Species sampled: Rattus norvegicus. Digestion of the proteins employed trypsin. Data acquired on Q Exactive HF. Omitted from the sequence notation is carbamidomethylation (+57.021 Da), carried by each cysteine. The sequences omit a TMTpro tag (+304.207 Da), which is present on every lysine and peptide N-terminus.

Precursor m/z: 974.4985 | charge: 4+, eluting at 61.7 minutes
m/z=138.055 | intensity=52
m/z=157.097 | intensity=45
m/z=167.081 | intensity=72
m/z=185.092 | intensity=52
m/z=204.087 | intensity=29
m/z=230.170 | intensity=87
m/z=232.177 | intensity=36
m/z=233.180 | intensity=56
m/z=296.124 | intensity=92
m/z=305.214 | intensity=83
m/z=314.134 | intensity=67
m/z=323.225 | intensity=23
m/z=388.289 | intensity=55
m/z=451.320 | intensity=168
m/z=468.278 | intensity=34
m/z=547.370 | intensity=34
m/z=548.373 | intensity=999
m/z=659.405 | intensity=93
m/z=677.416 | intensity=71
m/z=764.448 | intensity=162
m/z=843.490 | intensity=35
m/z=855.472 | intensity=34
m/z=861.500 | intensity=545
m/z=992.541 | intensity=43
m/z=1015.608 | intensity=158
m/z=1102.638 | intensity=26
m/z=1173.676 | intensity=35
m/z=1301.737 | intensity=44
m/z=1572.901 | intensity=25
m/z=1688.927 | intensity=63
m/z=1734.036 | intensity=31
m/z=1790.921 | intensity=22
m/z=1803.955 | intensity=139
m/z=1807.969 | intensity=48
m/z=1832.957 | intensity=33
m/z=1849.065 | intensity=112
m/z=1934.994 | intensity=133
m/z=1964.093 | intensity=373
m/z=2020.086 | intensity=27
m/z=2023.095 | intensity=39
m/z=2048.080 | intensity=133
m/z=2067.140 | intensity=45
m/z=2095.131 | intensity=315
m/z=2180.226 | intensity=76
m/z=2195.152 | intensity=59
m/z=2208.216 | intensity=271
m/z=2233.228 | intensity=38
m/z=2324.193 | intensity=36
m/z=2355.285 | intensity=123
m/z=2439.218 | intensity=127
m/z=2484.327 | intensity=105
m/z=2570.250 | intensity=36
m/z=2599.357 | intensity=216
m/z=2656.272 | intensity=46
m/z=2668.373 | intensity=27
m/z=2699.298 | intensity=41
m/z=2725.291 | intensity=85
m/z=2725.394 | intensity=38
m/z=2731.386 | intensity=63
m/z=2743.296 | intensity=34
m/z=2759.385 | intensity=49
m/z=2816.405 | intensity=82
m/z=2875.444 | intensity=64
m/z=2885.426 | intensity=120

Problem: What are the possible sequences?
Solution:
1. YKDSAQKDDMIFEDCGSMPSEPK (0.99)

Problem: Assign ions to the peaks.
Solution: 157.10 -> int PS-CO, 167.08 -> int PS-H2O, 185.09 -> int PS, 296.12 -> int PSE-H2O, 305.21 -> cleaved tag, 314.13 -> int PSE, 451.32 -> y1, 468.28 -> b1, 548.37 -> y2, 659.41 -> y3-H2O, 677.42 -> y3, 764.45 -> y4, 843.49 -> y5-H2O, 861.50 -> y5, 992.54 -> y6, 1015.61 -> b3, 1102.64 -> b4, 1173.68 -> b5, 1301.74 -> b6, 1734.04 -> b7, 1849.07 -> b8, 1964.09 -> b9, 2067.14 -> a10, 2095.13 -> b10, 2180.23 -> a11, 2208.22 -> b11, 2355.29 -> b12, 2484.33 -> b13, 2599.36 -> b14, 2731.39 -> a15, 2759.39 -> b15, 2816.41 -> b16, 2885.43 -> b17-H2O

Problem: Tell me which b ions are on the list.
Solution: b1, b3, b4, b5, b6, b7, b8, b9, b10, b11, b12, b13, b14, b15 and b16.